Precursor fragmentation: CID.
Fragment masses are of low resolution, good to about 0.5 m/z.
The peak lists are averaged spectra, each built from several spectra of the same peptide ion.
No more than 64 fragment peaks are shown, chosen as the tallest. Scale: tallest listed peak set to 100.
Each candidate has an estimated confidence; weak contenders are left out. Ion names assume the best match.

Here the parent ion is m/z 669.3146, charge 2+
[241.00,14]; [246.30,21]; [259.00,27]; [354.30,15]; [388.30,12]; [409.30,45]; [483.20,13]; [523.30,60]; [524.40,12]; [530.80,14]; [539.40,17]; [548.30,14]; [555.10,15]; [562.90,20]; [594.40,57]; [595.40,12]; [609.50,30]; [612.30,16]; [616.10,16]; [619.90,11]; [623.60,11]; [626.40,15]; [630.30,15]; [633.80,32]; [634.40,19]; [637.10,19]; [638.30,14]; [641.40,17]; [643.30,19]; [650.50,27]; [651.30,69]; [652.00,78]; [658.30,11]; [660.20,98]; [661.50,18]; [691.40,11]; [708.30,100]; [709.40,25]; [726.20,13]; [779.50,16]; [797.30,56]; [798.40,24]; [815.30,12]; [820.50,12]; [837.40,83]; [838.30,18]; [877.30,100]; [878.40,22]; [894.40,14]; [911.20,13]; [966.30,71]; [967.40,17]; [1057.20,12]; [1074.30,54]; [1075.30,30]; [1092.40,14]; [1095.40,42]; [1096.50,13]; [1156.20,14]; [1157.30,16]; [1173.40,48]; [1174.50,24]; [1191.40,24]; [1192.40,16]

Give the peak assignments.
y2 +VK	246.30
y3 +Y	409.30
y4 +N	523.30
y5 +A	594.40
y6 +N	708.30
y7 +E	837.40
y8 +E	966.30
y9 +E	1095.40
y9++	548.30
b5	630.30
b7 +NA	815.30
b9 +NY	1092.40
b10 +V	1191.40
y6-NH3	691.40
b3-H2O	354.30
b4-H2O	483.20
b5-H2O	612.30
b6-H2O	726.20
b7-H2O	797.30
b10-H2O	1173.40
precursor-H2O++	660.20
y4 iso1	524.40
y5 iso1	595.40
y6 iso1	709.40
b7-H2O iso1	798.40
y7 iso1	838.30
y8 iso1	967.40
y9 iso1	1096.50
b10 iso1	1192.40

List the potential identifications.
ELEEENANYVK
Conf.: firm
Other contenders: none

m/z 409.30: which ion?
The ion y3 gives the peak at m/z 409.30; it corresponds to the last 3 residues (YVK), charge 1+.